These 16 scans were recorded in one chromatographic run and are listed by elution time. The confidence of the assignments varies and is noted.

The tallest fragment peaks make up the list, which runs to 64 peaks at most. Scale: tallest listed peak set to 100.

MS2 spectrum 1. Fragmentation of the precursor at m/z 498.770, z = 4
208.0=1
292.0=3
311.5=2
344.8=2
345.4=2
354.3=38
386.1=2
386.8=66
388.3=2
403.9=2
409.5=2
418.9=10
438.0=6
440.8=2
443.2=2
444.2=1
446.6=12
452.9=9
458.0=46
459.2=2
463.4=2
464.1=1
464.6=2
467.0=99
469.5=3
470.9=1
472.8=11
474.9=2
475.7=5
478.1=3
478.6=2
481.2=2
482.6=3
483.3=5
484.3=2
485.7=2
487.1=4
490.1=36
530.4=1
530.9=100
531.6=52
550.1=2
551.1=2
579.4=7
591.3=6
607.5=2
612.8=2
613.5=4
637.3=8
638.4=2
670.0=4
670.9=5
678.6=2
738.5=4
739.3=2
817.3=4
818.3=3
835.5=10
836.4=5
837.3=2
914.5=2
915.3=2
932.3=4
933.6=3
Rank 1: (+304.21)-HK(+304.21)GEPPTSSC(+57.02)QR
Match confidence: secure
Mods: a TMTpro tag on the N-terminus, a TMTpro tag on K2 and carbamidomethylation on C10
Molecular formula: C71[13C]14H140N22[15N]4O26S
Theoretical neutral mass: 1991.0504 Da
Explained intensity: 48%
Backbone bonds with an ion: 7 of 11
Peak annotations: b2^2 at 438.0, b7^3 at 452.9, y3 at 463.4, y8^2 at 467.0, b4^2 at 530.9, y9^2 at 531.6, b5^2 at 579.4, y5 at 637.3, y5+i at 638.4, y6 at 738.5, y6+i at 739.3, y7 at 835.5, y7+i at 836.4

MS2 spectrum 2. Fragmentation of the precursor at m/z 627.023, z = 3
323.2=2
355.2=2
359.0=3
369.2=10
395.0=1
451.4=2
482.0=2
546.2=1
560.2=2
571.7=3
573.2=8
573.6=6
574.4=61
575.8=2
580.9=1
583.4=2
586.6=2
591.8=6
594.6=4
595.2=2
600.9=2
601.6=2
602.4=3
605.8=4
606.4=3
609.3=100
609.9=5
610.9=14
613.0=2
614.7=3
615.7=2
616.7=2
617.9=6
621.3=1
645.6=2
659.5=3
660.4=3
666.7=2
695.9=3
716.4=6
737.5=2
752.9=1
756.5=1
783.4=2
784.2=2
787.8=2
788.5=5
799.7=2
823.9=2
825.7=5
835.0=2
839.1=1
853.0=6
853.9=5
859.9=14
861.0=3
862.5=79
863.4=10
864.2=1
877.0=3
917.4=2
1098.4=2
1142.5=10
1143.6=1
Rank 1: (+304.21)-K(+304.21)PQEEVAGGAER
Match confidence: probable
Mods: a TMTpro tag on the N-terminus and a TMTpro tag on K1
Molecular formula: C68[13C]14H137N19[15N]4O26
Theoretical neutral mass: 1878.0456 Da
Explained intensity: 10%
Backbone bonds with an ion: 4 of 11
Peak annotations: b1^2 at 369.2, b3^2 at 482.0, b5^2 at 610.9, y7 at 659.5, b7^2 at 695.9, y9 at 917.4, y11 at 1142.5, y11+i at 1143.6

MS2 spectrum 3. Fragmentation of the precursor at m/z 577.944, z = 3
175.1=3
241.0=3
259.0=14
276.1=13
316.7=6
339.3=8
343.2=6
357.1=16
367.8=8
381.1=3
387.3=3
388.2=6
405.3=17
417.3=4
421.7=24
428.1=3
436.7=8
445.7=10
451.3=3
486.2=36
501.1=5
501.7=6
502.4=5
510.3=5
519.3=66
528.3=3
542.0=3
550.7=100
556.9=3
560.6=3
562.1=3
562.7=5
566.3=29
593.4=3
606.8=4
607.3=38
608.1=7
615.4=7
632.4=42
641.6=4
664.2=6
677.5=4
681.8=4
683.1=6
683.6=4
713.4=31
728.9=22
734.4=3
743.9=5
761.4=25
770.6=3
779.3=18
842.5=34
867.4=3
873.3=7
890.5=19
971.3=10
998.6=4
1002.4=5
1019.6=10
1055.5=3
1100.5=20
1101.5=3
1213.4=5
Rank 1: (+304.21)-NMYEEEINETR
Match confidence: secure
Mods: a TMTpro tag on the N-terminus
Molecular formula: C66[13C]7H115N17[15N]2O27S
Theoretical neutral mass: 1730.8106 Da
Explained intensity: 71%
Backbone bonds with an ion: 8 of 10
Peak annotations: y2 at 276.1, y5^2 at 316.7, y6^2 at 381.1, y3-18 at 387.3, y3 at 405.3, b4^2 at 421.7, y7^2 at 445.7, b5^2 at 486.2, y8^2 at 510.3, y4 at 519.3, b6^2 at 550.7, b7^2 at 607.3, y5-17 at 615.4, y5 at 632.4, b3 at 713.4, b9^2 at 728.9, y6 at 761.4, b10^2 at 779.3, b4 at 842.5, y7 at 890.5, y8-17 at 1002.4, y8 at 1019.6, b6 at 1100.5, b6+i at 1101.5

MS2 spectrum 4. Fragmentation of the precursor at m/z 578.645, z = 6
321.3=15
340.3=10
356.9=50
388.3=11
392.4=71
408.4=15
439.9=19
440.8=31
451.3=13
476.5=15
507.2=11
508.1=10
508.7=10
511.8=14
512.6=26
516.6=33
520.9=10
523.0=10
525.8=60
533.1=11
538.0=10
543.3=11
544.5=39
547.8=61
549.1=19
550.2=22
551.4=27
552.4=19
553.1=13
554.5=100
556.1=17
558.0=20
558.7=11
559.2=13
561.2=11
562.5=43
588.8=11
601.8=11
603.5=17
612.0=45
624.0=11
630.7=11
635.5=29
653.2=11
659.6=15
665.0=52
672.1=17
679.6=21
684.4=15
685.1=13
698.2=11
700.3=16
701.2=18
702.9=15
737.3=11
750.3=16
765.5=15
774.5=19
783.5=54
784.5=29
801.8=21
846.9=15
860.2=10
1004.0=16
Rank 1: (+304.21)-APAPAAPAAAEPQAEAPAAAASSEQSVAVK(+304.21)E
Match confidence: uncertain
Peak annotations: a3 at 516.6, y7^2 at 533.1, b3 at 544.5, y3 at 679.6, b6-18 at 765.5, b6 at 783.5, b6+i at 784.5, b16^2 at 860.2

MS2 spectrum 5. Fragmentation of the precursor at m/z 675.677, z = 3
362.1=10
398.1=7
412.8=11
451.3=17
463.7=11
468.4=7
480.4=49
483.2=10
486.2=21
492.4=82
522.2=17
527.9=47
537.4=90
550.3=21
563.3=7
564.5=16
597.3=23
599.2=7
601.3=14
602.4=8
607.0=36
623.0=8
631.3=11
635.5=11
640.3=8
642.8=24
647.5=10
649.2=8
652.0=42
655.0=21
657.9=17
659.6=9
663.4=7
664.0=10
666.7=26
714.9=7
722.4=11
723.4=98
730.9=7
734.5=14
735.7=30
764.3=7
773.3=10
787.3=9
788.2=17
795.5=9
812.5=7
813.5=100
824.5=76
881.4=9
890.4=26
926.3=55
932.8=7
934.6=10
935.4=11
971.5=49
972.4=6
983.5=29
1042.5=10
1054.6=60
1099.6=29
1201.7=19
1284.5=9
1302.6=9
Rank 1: (+304.21)-YETDIGAFTWGPHAR
Match confidence: secure
Mods: a TMTpro tag on the N-terminus
Molecular formula: C87[13C]7H134N22[15N]2O26
Theoretical neutral mass: 2024.0077 Da
Explained intensity: 72%
Backbone bonds with an ion: 12 of 14
Peak annotations: y7^2 at 412.8, b1 at 468.4, y4 at 480.4, y8^2 at 486.2, b6^2 at 492.4, y9^2 at 522.2, b7^2 at 527.9, y5 at 537.4, y10^2 at 550.3, b2 at 597.3, b8^2 at 601.3, y11^2 at 607.0, b9^2 at 652.0, y13^2 at 714.9, y6 at 723.4, b11-18^2 at 764.3, b11^2 at 773.3, b4-18 at 795.5, b4 at 813.5, y7 at 824.5, b13^2 at 890.4, b14^2 at 926.3, y8 at 971.5, y8+i at 972.4, b6 at 983.5, y9 at 1042.5, b7 at 1054.6, y10 at 1099.6, b8 at 1201.7, b9 at 1302.6

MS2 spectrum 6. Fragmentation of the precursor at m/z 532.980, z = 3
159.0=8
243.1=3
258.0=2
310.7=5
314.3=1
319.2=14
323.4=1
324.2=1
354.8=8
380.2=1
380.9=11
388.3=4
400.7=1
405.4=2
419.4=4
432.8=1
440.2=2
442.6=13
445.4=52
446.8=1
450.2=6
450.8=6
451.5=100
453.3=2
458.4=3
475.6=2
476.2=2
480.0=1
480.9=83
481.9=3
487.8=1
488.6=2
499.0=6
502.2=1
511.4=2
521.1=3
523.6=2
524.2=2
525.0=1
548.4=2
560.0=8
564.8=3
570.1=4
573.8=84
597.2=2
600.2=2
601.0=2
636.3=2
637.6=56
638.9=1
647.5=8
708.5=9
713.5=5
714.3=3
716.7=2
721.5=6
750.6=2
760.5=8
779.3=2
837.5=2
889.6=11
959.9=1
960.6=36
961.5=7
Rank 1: (+304.21)-NMPLSLGEK(+304.21)
Match confidence: secure
Mods: a TMTpro tag on the N-terminus and a TMTpro tag on K9
Molecular formula: C58[13C]14H123N13[15N]4O20S
Theoretical neutral mass: 1595.9202 Da
Explained intensity: 65%
Backbone bonds with an ion: 4 of 8
Peak annotations: y3^2 at 319.2, b4^2 at 380.9, y1 at 451.5, b6^2 at 480.9, b8^2 at 573.8, y3 at 637.6, b3 at 647.5, b4 at 760.5, y5 at 837.5, b6 at 960.6, b6+i at 961.5

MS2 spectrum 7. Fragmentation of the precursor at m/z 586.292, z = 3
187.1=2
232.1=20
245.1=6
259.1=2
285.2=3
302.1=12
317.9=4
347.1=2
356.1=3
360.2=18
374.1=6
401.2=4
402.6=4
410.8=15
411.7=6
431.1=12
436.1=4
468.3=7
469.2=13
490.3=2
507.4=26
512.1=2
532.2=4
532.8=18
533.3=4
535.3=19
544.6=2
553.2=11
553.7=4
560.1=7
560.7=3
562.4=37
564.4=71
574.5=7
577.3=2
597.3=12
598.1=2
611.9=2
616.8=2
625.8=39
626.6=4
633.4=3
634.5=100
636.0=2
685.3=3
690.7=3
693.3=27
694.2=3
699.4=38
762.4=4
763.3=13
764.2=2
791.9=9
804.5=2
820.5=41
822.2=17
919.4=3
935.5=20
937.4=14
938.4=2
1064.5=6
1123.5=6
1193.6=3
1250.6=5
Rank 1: (+304.21)-MVVWDEEGFQGR
Match confidence: secure
Mods: a TMTpro tag on the N-terminus
Molecular formula: C72[13C]7H118N18[15N]2O23S
Theoretical neutral mass: 1755.8575 Da
Explained intensity: 80%
Backbone bonds with an ion: 11 of 11
Peak annotations: y2 at 232.1, y3 at 360.2, b4^2 at 410.8, b1 at 436.1, y8^2 at 469.2, y4-17 at 490.3, a2 or y4 at 507.4, b6^2 at 532.8, b2 at 535.3, y9-18^2 at 553.2, y9^2 at 562.4, y5 at 564.4, b7^2 at 597.3, y10^2 at 611.9, b8-18^2 at 616.8, b8^2 at 625.8, b3 at 634.5, y6 at 693.3, y6+i at 694.2, b9^2 at 699.4, b10^2 at 763.3, b11^2 at 791.9, b4 at 820.5, y8-18 at 919.4, b5 at 935.5, y8 at 937.4, y8+i at 938.4, b6 at 1064.5, y9 at 1123.5, b7 at 1193.6, b8 at 1250.6

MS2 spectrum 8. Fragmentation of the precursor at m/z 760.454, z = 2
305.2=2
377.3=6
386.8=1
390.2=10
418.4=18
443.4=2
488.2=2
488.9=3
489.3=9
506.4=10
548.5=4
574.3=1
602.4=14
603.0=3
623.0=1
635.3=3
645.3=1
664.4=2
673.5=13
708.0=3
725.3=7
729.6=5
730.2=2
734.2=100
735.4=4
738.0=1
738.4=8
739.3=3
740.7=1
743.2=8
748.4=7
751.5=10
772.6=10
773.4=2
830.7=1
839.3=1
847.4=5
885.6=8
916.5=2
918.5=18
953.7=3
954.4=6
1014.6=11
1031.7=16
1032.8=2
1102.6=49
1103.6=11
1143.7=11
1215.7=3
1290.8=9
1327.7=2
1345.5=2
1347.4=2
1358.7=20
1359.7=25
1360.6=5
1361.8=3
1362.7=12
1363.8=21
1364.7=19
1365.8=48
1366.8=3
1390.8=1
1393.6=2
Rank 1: (+304.21)-IAIAVLEETTR
Match confidence: secure
Mods: a TMTpro tag on the N-terminus
Molecular formula: C61[13C]7H119N15[15N]2O21
Theoretical neutral mass: 1518.8942 Da
Explained intensity: 41%
Backbone bonds with an ion: 8 of 10
Peak annotations: y3 at 377.3, a1 at 390.2, b1 at 418.4, b2 at 489.3, y4 at 506.4, b3 at 602.4, y5 at 635.3, b4 at 673.5, y6 at 748.4, parent-18^2 at 751.5, b5 at 772.6, b5+i at 773.4, y7 at 847.4, b6 at 885.6, y8 at 918.5, b7 at 1014.6, y9 at 1031.7, y9+i at 1032.8, y10 at 1102.6, y10+i at 1103.6, b8 at 1143.7, b10-18 at 1327.7

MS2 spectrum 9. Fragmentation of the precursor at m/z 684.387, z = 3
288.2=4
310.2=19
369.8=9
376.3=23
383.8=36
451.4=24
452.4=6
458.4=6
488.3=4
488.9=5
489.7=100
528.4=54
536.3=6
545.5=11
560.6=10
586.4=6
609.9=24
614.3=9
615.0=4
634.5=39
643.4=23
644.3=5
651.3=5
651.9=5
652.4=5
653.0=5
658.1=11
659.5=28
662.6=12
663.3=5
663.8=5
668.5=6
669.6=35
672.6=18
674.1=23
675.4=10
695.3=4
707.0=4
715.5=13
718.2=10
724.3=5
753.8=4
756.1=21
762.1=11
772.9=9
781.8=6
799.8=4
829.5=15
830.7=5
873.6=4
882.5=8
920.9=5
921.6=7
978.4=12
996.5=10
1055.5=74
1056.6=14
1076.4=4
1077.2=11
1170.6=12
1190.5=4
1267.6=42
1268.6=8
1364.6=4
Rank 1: (+304.21)-ALPTPPDPENGLSGILR
Match confidence: secure
Mods: a TMTpro tag on the N-terminus
Molecular formula: C85[13C]7H152N22[15N]2O28
Theoretical neutral mass: 2050.1383 Da
Explained intensity: 45%
Backbone bonds with an ion: 12 of 16
Peak annotations: y2 at 288.2, b1 at 376.3, y4 at 458.4, y10^2 at 528.4, y5 at 545.5, b3 at 586.4, y12^2 at 634.5, a4 at 659.5, y13-18^2 at 674.1, y7 at 715.5, y15-18^2 at 772.9, y15^2 at 781.8, y8 at 829.5, y8+i at 830.7, b15-18^2 at 873.6, b15^2 at 882.5, b7 at 996.5, y10 at 1055.5, y10+i at 1056.6, y11 at 1170.6, y12 at 1267.6, y12+i at 1268.6, y13 at 1364.6

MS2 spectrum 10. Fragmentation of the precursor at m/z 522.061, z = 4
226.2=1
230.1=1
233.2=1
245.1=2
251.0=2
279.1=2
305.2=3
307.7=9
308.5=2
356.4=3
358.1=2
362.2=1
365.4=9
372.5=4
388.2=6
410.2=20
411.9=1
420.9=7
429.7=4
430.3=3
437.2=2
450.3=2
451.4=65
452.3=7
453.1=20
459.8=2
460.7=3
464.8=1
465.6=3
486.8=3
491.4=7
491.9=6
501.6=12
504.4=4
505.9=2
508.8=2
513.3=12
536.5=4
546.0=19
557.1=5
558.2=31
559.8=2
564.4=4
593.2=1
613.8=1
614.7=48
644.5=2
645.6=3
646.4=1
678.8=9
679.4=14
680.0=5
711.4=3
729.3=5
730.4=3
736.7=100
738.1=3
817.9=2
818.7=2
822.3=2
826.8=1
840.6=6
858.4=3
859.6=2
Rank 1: (+304.21)-LREAVQLLEDYK(+304.21)
Match confidence: secure
Mods: a TMTpro tag on the N-terminus and a TMTpro tag on K12
Molecular formula: C82[13C]14H159N19[15N]4O27
Theoretical neutral mass: 2084.2127 Da
Explained intensity: 61%
Backbone bonds with an ion: 6 of 11
Peak annotations: y2^2 at 307.7, y3^2 at 365.4, y1 at 451.4, y1+i at 452.3, b6^2 at 501.6, b7^2 at 558.2, b8^2 or y2 at 614.7, b9^2 at 679.4, y3 at 729.3, y3+i at 730.4, b10^2 at 736.7, y4-18 at 840.6, y4 at 858.4, y4+i at 859.6

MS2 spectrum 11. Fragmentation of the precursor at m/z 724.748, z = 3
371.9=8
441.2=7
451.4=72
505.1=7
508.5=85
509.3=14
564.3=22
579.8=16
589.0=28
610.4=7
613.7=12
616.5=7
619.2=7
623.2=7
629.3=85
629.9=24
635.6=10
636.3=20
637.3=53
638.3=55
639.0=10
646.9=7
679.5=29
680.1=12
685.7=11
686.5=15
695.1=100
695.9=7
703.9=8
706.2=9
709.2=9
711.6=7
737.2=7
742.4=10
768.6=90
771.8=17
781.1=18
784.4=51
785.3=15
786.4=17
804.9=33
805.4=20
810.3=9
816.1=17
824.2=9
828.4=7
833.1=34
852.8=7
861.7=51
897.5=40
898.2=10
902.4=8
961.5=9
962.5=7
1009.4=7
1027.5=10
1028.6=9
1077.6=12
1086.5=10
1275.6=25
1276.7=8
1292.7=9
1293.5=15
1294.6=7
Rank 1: (+304.21)-AFNPLNNTVLFEGK(+304.21)
Match confidence: probable
Mods: a TMTpro tag on the N-terminus and a TMTpro tag on K14
Molecular formula: C88[13C]14H160N20[15N]4O27
Theoretical neutral mass: 2171.2236 Da
Explained intensity: 61%
Backbone bonds with an ion: 6 of 13
Peak annotations: y1 at 451.4, y2 at 508.5, y2+i at 509.3, b8-18^2 at 579.8, b8^2 at 589.0, b9-18^2 at 629.3, y3 or b3 at 637.3, b9^2 at 638.3, b10^2 at 695.1, y11^2 or b11^2 at 768.6, y4 at 784.4, y4+i at 785.3, b12^2 at 833.1, b13^2 at 861.7, y5 at 897.5, b6 at 961.5, b9 at 1275.6, b9+i at 1276.7

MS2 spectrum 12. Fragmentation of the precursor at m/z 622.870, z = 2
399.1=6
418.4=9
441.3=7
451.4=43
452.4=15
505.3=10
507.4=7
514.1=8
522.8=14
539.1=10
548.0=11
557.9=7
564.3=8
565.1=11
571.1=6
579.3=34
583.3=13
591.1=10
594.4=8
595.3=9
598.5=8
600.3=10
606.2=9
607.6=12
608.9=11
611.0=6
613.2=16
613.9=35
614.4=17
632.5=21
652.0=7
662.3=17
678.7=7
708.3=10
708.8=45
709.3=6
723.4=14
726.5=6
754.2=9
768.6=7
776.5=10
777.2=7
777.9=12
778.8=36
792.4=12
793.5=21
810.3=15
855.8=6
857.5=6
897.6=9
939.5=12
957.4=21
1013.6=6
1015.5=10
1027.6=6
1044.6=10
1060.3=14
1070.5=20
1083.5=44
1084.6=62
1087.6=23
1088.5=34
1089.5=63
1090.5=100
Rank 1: (+304.21)-FSLASFLR
Match confidence: secure
Mods: a TMTpro tag on the N-terminus
Molecular formula: C53[13C]7H94N12[15N]2O14
Theoretical neutral mass: 1243.7249 Da
Explained intensity: 16%
Backbone bonds with an ion: 6 of 7
Peak annotations: y4-17 at 505.3, b2 at 539.1, parent-18^2 at 613.9, b4 at 723.4, b5-18 at 792.4, y7 at 793.5, b5 at 810.3, b6-18 at 939.5, b6 at 957.4, b7 at 1070.5

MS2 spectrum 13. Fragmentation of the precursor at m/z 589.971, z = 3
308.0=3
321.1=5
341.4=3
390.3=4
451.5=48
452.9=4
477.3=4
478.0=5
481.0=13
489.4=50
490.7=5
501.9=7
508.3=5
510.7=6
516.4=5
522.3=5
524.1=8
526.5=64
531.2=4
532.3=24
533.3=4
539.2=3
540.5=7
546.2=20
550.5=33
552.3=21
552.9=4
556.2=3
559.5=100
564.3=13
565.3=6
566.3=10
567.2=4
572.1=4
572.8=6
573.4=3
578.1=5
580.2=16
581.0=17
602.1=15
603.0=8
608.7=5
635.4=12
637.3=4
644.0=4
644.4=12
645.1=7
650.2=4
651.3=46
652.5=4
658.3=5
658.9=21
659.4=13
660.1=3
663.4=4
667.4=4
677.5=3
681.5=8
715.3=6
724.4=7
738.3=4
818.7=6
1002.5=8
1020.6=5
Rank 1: (+42.01)-MFC(+57.02)VAPPELETK(+304.21)
Match confidence: secure
Mods: acetylation on the N-terminus, carbamidomethylation on C3 and a TMTpro tag on K12
Molecular formula: C73[13C]7H127N15[15N]2O23S2
Theoretical neutral mass: 1766.8908 Da
Explained intensity: 45%
Backbone bonds with an ion: 7 of 11
Peak annotations: b2 at 321.1, y1 at 451.5, b3 at 481.0, y7-18^2 at 550.5, y2 or a4 at 552.3, y7^2 at 559.5, b4 at 580.2, y9-18^2 at 635.4, y9^2 at 644.4, b5 at 651.3, b5+i at 652.5, b11^2 at 659.4, y3-18 at 663.4, y3 at 681.5, y10^2 at 724.4, y6 at 1020.6

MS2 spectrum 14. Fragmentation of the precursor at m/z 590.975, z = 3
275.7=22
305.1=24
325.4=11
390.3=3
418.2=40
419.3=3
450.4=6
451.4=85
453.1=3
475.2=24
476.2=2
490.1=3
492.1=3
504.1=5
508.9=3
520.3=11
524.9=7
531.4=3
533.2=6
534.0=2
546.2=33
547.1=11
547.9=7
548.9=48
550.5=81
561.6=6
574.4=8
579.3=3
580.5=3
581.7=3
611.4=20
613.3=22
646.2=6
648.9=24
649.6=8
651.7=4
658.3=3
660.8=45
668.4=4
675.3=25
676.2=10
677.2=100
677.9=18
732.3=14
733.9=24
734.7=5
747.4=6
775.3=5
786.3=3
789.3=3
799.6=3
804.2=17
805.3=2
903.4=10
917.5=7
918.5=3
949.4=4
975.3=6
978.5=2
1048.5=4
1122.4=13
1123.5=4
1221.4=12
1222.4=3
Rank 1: (+42.01)-MMLGAEGGEGFVVK(+304.21)
Match confidence: secure
Mods: acetylation on the N-terminus and a TMTpro tag on K14
Molecular formula: C72[13C]7H128N16[15N]2O23S2
Theoretical neutral mass: 1769.9017 Da
Explained intensity: 80%
Backbone bonds with an ion: 12 of 13
Peak annotations: y2^2 at 275.7, b2 at 305.1, y3^2 at 325.4, b3 at 418.2, b3+i at 419.3, y1 at 451.4, b4 at 475.2, b4+i at 476.2, y7^2 at 520.3, b5 at 546.2, b5+i at 547.1, y8^2 at 548.9, y2 at 550.5, b12^2 at 611.4, y9^2 at 613.3, y10^2 at 648.9, b13^2 at 660.8, b6 at 675.3, b6+i at 676.2, y11^2 at 677.2, b7 at 732.3, y12^2 at 733.9, b8 at 789.3, y13^2 at 799.6, b10 at 975.3, b11 at 1122.4, b11+i at 1123.5, b12 at 1221.4, b12+i at 1222.4

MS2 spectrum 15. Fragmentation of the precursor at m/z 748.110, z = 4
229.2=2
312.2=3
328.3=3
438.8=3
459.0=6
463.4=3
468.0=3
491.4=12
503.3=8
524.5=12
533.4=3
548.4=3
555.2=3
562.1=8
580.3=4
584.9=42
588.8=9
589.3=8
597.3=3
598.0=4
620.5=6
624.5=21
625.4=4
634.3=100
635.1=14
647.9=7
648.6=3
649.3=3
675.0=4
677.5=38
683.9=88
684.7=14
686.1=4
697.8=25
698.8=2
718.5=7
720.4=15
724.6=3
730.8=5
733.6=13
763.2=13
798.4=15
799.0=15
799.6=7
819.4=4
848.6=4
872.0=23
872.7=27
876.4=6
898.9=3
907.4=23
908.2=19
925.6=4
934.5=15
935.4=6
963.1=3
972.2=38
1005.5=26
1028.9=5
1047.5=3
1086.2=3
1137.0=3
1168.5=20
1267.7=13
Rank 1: (+304.21)-SYYTDLEAFAMVTAGLC(+57.02)HDIDHR
Match confidence: secure
Mods: a TMTpro tag on the N-terminus and carbamidomethylation on C17
Molecular formula: C125[13C]7H198N32[15N]2O41S2
Theoretical neutral mass: 2988.4071 Da
Explained intensity: 32%
Backbone bonds with an ion: 13 of 22
Peak annotations: y2 at 312.2, y5^2 at 328.3, b6^2 or y8-18^2 at 524.5, y8^2 at 533.4, b2 at 555.2, y10^2 at 597.3, b8^2 at 624.5, y11^2 at 647.9, y12^2 or b9^2 at 697.8, b3 at 718.5, b10^2 at 733.6, y13^2 at 763.2, y14^2 at 798.4, b4 at 819.4, b12^2 at 848.6, y15^2 at 872.0, y16^2 at 907.4, b14-18^2 at 925.6, b5 or b14^2 at 934.5, y17^2 at 972.2, y19^2 at 1086.2, b18^2 at 1168.5

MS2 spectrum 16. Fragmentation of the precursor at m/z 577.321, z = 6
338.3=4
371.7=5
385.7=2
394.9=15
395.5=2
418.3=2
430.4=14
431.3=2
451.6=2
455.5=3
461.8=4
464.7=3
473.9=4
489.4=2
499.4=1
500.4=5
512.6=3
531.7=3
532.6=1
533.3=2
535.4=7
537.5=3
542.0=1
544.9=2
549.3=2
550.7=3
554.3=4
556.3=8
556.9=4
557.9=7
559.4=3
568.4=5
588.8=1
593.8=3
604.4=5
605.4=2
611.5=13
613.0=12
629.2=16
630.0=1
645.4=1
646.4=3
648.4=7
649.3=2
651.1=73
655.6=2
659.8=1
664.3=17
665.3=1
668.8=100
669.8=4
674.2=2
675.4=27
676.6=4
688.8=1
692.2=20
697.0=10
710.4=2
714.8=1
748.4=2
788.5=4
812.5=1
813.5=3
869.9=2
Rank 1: (+304.21)-IADALASAAGHLDDLPGALSALSDLHAHK(+304.21)
Match confidence: secure
Mods: a TMTpro tag on the N-terminus and a TMTpro tag on K29
Molecular formula: C140[13C]14H250N38[15N]4O47
Theoretical neutral mass: 3457.8815 Da
Explained intensity: 25%
Backbone bonds with an ion: 9 of 28
Peak annotations: b5^2 at 394.9, b1 at 418.3, b6^2 at 430.4, y7^2 at 556.3, b3 at 604.4, b3+i at 605.4, y8^2 at 613.0, b4 at 675.4, b4+i at 676.6, y10^2 at 692.2, b5 at 788.5, b14^2 at 813.5

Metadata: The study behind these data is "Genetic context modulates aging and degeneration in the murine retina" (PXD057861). The biological source of the sample is Mus musculus. Experimental condition: material: retina; mixed conditions: nine mouse strains at 4, 12 and 18 months, both sexes, plus pooled carrier channel. Proteolytic enzyme: trypsin. MS/MS on Orbitrap Eclipse, fragmentation by CID. Low-resolution MS/MS; allow 0.5 m/z on fragment masses.